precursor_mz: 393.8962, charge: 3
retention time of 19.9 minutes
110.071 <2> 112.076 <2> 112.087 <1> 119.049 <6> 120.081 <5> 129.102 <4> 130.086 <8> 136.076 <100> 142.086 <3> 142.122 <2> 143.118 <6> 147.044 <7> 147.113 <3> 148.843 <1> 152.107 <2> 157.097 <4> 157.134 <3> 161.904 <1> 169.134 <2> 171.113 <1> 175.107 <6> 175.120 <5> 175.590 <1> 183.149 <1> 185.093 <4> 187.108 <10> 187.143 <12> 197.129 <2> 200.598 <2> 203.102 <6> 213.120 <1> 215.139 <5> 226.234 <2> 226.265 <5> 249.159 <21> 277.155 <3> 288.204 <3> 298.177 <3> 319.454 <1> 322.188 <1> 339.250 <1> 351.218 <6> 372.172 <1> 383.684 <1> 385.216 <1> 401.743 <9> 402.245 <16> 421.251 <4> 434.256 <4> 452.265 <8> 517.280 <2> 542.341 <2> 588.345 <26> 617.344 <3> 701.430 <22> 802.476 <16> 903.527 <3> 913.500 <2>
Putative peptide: YLTTLK[+58.0055]NLR, 75%
Peak annotations: {"136.076": "imm Y", "588.345": "y4", "701.430": "y5", "249.159": "a2", "802.476": "y6", "402.245": "y3", "187.143": "internal LT-CO", "401.743": "y6^2+", "452.265": "y7^2+", "203.102": "internal TT", "351.218": "y5^2+", "175.107": "internal TT-CO", "175.120": "y1", "215.139": "internal LT", "185.093": "internal TT-H2O", "903.527": "y7", "288.204": "y2", "277.155": "b2", "197.129": "internal LT-H2O", "385.216": "y3-NH3", "112.087": "imm R-NH3"}

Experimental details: The protein sample was treated with trypsin for digestion. Note that the instrument was Orbitrap Exploris 480.